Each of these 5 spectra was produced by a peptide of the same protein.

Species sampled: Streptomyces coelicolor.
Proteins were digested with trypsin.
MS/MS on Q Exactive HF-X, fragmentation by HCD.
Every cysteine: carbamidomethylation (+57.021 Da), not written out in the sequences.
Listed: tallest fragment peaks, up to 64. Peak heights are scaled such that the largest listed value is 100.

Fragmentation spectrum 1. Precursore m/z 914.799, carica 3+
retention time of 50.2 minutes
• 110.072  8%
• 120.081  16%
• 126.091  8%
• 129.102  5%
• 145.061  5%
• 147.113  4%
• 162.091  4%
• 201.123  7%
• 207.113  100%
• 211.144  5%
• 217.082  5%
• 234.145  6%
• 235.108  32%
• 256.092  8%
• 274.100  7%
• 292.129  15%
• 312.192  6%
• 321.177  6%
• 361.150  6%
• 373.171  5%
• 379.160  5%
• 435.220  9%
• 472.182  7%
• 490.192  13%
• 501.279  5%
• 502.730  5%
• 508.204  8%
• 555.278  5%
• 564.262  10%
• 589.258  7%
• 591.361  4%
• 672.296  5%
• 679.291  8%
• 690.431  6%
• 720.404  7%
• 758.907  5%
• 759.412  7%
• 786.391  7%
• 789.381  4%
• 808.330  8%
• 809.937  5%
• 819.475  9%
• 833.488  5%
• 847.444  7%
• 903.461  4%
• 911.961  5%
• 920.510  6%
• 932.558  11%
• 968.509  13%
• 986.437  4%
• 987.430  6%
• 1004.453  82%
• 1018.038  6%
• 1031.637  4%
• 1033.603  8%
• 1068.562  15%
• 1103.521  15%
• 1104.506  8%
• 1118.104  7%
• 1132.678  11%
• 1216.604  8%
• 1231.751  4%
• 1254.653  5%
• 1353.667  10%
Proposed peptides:
1. SFGSEVTVIEGLK(ac)HLVPVEDENSSK (99%)
Annotation:
• 110.072  8% = immonium H
• 120.081  16% = immonium F
• 126.091  8% = immonium K(ac)-NH3
• 129.102  5% = y1-H2O
• 145.061  5% = GS internal
• 147.113  4% = y1
• 162.091  4% = ?
• 201.123  7% = VT internal
• 207.113  100% = a2
• 211.144  5% = ?
• 217.082  5% = SE internal
• 234.145  6% = y2
• 235.108  32% = b2
• 256.092  8% = ?
• 274.100  7% = ?
• 292.129  15% = b3
• 312.192  6% = ?
• 321.177  6% = y3
• 361.150  6% = b4-H2O
• 373.171  5% = GSEV internal
• 379.160  5% = b4
• 435.220  9% = y4
• 472.182  7% = ?
• 490.192  13% = b5-H2O
• 501.279  5% = ?
• 502.730  5% = y9 2+
• 508.204  8% = b5
• 555.278  5% = ?
• 564.262  10% = y5
• 589.258  7% = b6-H2O
• 591.361  4% = ?
• 672.296  5% = ?
• 679.291  8% = y6
• 690.431  6% = ?
• 720.404  7% = ?
• 758.907  5% = ?
• 759.412  7% = ?
• 786.391  7% = ?
• 789.381  4% = b8-H2O
• 808.330  8% = y7
• 809.937  5% = ?
• 819.475  9% = ?
• 833.488  5% = ?
• 847.444  7% = y15 2+
• 903.461  4% = ?
• 911.961  5% = y16 2+
• 920.510  6% = ?
• 932.558  11% = ?
• 968.509  13% = y17 2+
• 986.437  4% = y9-H2O
• 987.430  6% = y9-NH3
• 1004.453  82% = y9
• 1018.038  6% = y18 2+
• 1031.637  4% = ?
• 1033.603  8% = ?
• 1068.562  15% = y19 2+
• 1103.521  15% = y10
• 1104.506  8% = ?
• 1118.104  7% = y20 2+
• 1132.678  11% = ?
• 1216.604  8% = y11
• 1231.751  4% = ?
• 1254.653  5% = y23 2+
• 1353.667  10% = y12

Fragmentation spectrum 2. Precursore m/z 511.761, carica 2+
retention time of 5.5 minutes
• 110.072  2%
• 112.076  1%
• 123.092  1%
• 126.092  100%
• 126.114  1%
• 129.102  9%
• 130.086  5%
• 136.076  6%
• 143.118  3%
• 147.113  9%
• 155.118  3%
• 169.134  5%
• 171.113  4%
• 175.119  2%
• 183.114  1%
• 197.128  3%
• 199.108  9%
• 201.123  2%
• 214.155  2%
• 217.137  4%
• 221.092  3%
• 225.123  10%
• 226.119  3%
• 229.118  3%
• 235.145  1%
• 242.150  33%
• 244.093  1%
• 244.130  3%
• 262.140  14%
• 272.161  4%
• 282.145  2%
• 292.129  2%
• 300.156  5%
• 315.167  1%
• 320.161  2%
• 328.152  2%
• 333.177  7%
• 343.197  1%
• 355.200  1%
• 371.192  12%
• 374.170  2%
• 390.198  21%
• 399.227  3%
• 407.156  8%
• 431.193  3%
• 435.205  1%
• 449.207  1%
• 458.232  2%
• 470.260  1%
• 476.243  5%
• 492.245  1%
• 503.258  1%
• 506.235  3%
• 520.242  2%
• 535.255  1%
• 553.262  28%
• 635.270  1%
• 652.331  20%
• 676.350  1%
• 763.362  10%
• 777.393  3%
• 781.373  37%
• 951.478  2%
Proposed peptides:
1. AK(ac)EVYGADK (99%)
Annotation:
• 110.072  2% = ?
• 112.076  1% = ?
• 123.092  1% = ?
• 126.092  100% = immonium K(ac)-NH3
• 126.114  1% = ?
• 129.102  9% = y1-H2O
• 130.086  5% = y1-NH3
• 136.076  6% = immonium Y
• 143.118  3% = immonium K(ac)
• 147.113  9% = y1
• 155.118  3% = ?
• 169.134  5% = ?
• 171.113  4% = ?
• 175.119  2% = ?
• 183.114  1% = ?
• 197.128  3% = ?
• 199.108  9% = ?
• 201.123  2% = EV-CO internal
• 214.155  2% = a2
• 217.137  4% = ?
• 221.092  3% = YG internal
• 225.123  10% = b2-NH3
• 226.119  3% = ?
• 229.118  3% = EV internal
• 235.145  1% = ?
• 242.150  33% = b2
• 244.093  1% = GAD internal
• 244.130  3% = y2-H2O
• 262.140  14% = y2
• 272.161  4% = K(ac)E-CO internal
• 282.145  2% = K(ac)E-H2O internal
• 292.129  2% = YGA internal
• 300.156  5% = K(ac)E internal
• 315.167  1% = y3-H2O
• 320.161  2% = VYG internal
• 328.152  2% = ?
• 333.177  7% = y3
• 343.197  1% = a3
• 355.200  1% = ?
• 371.192  12% = b3
• 374.170  2% = ?
• 390.198  21% = y4
• 399.227  3% = ?
• 407.156  8% = YGAD internal
• 431.193  3% = ?
• 435.205  1% = ?
• 449.207  1% = ?
• 458.232  2% = ?
• 470.260  1% = b4
• 476.243  5% = y8 2+
• 492.245  1% = ?
• 503.258  1% = ?
• 506.235  3% = ?
• 520.242  2% = ?
• 535.255  1% = y5-H2O
• 553.262  28% = y5
• 635.270  1% = ?
• 652.331  20% = y6
• 676.350  1% = ?
• 763.362  10% = y7-H2O
• 777.393  3% = ?
• 781.373  37% = y7
• 951.478  2% = y8

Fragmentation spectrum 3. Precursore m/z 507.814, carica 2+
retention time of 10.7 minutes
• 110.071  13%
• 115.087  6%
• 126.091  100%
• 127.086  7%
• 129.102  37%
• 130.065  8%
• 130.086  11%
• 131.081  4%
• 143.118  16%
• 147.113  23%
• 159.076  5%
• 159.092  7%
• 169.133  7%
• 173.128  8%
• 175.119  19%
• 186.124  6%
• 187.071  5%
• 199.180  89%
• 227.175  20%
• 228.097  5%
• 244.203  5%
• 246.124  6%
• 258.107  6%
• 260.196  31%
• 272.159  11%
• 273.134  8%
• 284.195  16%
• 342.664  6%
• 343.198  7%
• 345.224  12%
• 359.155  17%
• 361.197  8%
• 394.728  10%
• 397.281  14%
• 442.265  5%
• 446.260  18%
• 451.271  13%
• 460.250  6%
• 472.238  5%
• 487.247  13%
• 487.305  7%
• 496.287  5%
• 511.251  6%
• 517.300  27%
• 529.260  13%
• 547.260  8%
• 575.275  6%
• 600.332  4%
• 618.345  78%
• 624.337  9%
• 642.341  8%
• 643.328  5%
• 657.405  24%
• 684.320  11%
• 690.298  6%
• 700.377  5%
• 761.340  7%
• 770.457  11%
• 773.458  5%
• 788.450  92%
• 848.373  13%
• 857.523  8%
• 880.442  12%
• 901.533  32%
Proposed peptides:
1. ILK(ac)TAGEIK (99%)
Annotation:
• 110.071  13% = ?
• 115.087  6% = ?
• 126.091  100% = immonium K(ac)-NH3
• 127.086  7% = ?
• 129.102  37% = y1-H2O
• 130.065  8% = ?
• 130.086  11% = y1-NH3
• 131.081  4% = ?
• 143.118  16% = immonium K(ac)
• 147.113  23% = y1
• 159.076  5% = GE-CO internal
• 159.092  7% = ?
• 169.133  7% = ?
• 173.128  8% = ?
• 175.119  19% = ?
• 186.124  6% = ?
• 187.071  5% = GE internal
• 199.180  89% = a2
• 227.175  20% = b2
• 228.097  5% = ?
• 244.203  5% = ?
• 246.124  6% = ?
• 258.107  6% = AGE internal
• 260.196  31% = y2
• 272.159  11% = K(ac)T internal
• 273.134  8% = ?
• 284.195  16% = LK(ac) internal
• 342.664  6% = ?
• 343.198  7% = K(ac)TA internal
• 345.224  12% = ?
• 359.155  17% = TAGE internal
• 361.197  8% = ?
• 394.728  10% = y7 2+
• 397.281  14% = b3
• 442.265  5% = y8-H2O 2+
• 446.260  18% = y4
• 451.271  13% = y8 2+
• 460.250  6% = ?
• 472.238  5% = ?
• 487.247  13% = ?
• 487.305  7% = ?
• 496.287  5% = ?
• 511.251  6% = ?
• 517.300  27% = y5
• 529.260  13% = ?
• 547.260  8% = ?
• 575.275  6% = ?
• 600.332  4% = y6-H2O
• 618.345  78% = y6
• 624.337  9% = ?
• 642.341  8% = ?
• 643.328  5% = ?
• 657.405  24% = ?
• 684.320  11% = ?
• 690.298  6% = ?
• 700.377  5% = ?
• 761.340  7% = ?
• 770.457  11% = ?
• 773.458  5% = ?
• 788.450  92% = y7
• 848.373  13% = ?
• 857.523  8% = ?
• 880.442  12% = ?
• 901.533  32% = y8

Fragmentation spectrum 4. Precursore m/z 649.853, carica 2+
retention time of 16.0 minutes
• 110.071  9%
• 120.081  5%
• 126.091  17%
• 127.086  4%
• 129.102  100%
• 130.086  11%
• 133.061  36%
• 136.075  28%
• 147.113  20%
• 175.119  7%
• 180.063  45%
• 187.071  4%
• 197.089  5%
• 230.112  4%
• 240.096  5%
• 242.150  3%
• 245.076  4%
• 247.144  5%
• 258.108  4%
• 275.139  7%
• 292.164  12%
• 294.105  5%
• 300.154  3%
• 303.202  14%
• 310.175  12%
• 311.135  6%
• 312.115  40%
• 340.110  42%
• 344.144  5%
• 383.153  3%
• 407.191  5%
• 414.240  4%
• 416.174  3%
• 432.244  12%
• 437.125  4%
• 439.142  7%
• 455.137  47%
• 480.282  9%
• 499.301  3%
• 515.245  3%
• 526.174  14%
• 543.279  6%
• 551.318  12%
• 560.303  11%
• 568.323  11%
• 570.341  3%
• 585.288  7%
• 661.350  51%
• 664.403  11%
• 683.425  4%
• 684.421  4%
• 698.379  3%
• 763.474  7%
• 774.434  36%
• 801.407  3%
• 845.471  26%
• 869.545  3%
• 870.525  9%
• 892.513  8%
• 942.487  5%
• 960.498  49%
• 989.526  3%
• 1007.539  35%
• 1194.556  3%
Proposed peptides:
1. YKDEVIAGLYK (99%)
Annotation:
• 110.071  9% = ?
• 120.081  5% = ?
• 126.091  17% = ?
• 127.086  4% = ?
• 129.102  100% = y1-H2O
• 130.086  11% = y1-NH3
• 133.061  36% = ?
• 136.075  28% = immonium Y
• 147.113  20% = y1
• 175.119  7% = ?
• 180.063  45% = ?
• 187.071  4% = ?
• 197.089  5% = ?
• 230.112  4% = ?
• 240.096  5% = ?
• 242.150  3% = IAG internal
• 245.076  4% = ?
• 247.144  5% = ?
• 258.108  4% = ?
• 275.139  7% = b2-NH3
• 292.164  12% = b2
• 294.105  5% = ?
• 300.154  3% = ?
• 303.202  14% = ?
• 310.175  12% = y2
• 311.135  6% = ?
• 312.115  40% = ?
• 340.110  42% = ?
• 344.144  5% = DEV internal
• 383.153  3% = ?
• 407.191  5% = b3
• 414.240  4% = ?
• 416.174  3% = ?
• 432.244  12% = ?
• 437.125  4% = ?
• 439.142  7% = ?
• 455.137  47% = ?
• 480.282  9% = y4
• 499.301  3% = ?
• 515.245  3% = ?
• 526.174  14% = ?
• 543.279  6% = ?
• 551.318  12% = y5
• 560.303  11% = ?
• 568.323  11% = y10 2+
• 570.341  3% = ?
• 585.288  7% = ?
• 661.350  51% = ?
• 664.403  11% = y6
• 683.425  4% = ?
• 684.421  4% = ?
• 698.379  3% = ?
• 763.474  7% = y7
• 774.434  36% = ?
• 801.407  3% = b7-H2O
• 845.471  26% = ?
• 869.545  3% = ?
• 870.525  9% = ?
• 892.513  8% = y8
• 942.487  5% = ?
• 960.498  49% = ?
• 989.526  3% = b9
• 1007.539  35% = y9
• 1194.556  3% = ?

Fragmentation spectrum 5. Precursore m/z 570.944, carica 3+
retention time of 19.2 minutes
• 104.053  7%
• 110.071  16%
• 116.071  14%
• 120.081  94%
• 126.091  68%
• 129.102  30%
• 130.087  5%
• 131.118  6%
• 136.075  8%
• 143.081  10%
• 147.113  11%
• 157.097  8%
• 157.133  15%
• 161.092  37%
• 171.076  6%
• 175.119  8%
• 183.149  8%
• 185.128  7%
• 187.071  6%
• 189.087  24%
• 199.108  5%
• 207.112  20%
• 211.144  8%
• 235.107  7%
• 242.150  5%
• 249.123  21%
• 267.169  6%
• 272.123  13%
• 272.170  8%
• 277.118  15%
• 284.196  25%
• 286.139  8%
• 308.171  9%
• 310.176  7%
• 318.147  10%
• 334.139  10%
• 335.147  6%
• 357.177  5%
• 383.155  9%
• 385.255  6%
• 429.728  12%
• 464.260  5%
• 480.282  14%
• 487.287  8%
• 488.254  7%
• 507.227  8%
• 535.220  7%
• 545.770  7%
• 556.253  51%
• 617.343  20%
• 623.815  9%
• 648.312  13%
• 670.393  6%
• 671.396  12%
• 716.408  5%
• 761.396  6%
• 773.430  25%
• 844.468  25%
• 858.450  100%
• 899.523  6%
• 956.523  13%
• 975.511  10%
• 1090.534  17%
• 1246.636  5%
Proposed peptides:
1. TSFEGVDMAGVHK(ac)YK (99%)
Annotation:
• 104.053  7% = immonium M
• 110.071  16% = immonium H
• 116.071  14% = ?
• 120.081  94% = immonium F
• 126.091  68% = immonium K(ac)-NH3
• 129.102  30% = y1-H2O
• 130.087  5% = y1-NH3
• 131.118  6% = ?
• 136.075  8% = immonium Y
• 143.081  10% = ?
• 147.113  11% = y1
• 157.097  8% = ?
• 157.133  15% = ?
• 161.092  37% = a2
• 171.076  6% = b2-H2O
• 175.119  8% = ?
• 183.149  8% = ?
• 185.128  7% = ?
• 187.071  6% = ?
• 189.087  24% = b2
• 199.108  5% = ?
• 207.112  20% = ?
• 211.144  8% = ?
• 235.107  7% = ?
• 242.150  5% = ?
• 249.123  21% = ?
• 267.169  6% = ?
• 272.123  13% = GVD internal
• 272.170  8% = ?
• 277.118  15% = ?
• 284.196  25% = ?
• 286.139  8% = EGV internal
• 308.171  9% = ?
• 310.176  7% = y2
• 318.147  10% = b3-H2O
• 334.139  10% = FEG internal
• 335.147  6% = ?
• 357.177  5% = ?
• 383.155  9% = ?
• 385.255  6% = ?
• 429.728  12% = ?
• 464.260  5% = GVHK(ac) internal
• 480.282  14% = y3
• 487.287  8% = ?
• 488.254  7% = y8 2+
• 507.227  8% = ?
• 535.220  7% = ?
• 545.770  7% = y9 2+
• 556.253  51% = ?
• 617.343  20% = y4
• 623.815  9% = y11 2+
• 648.312  13% = ?
• 670.393  6% = ?
• 671.396  12% = ?
• 716.408  5% = y5
• 761.396  6% = ?
• 773.430  25% = y6
• 844.468  25% = y7
• 858.450  100% = ?
• 899.523  6% = ?
• 956.523  13% = ?
• 975.511  10% = y8
• 1090.534  17% = y9
• 1246.636  5% = ?

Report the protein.
Dihydrolipoyl dehydrogenase (pdhL, Q9S2Q6).

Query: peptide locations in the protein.
TSFEGVDMAGVHKYK (101-115), YKDEVIAGLYK (114-124), SFGSEVTVIEGLKHLVPVEDENSSK (217-241), AKEVYGADK (385-393), ILKTAGEIK (409-417).

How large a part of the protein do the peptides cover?
Sequence coverage: 67/486 residues, 14%.